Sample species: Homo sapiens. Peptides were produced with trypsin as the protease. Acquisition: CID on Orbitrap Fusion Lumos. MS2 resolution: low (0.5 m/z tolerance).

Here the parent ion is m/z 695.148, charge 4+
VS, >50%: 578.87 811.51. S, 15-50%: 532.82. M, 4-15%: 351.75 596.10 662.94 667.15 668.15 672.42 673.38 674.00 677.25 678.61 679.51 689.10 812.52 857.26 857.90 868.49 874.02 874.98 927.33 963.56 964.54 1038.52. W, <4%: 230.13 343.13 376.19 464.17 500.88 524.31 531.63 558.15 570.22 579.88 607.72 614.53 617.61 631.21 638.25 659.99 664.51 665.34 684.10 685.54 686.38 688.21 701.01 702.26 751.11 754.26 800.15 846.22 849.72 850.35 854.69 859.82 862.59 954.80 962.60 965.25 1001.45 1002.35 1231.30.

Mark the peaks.
343.13 b1, 351.75 y4++, 532.82 y7++, 578.87 b6++, 685.54 y4-NH3, 701.01 b8++, 800.15 b10++, 811.51 y12++, 857.26 b11++, 1038.52 b14++

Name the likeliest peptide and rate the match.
{"[TMT6plex]-IVQK[TMT6plex]NDPFVVDC[Carbamidomethyl]SDK[TMT6plex]LGR": "firm"}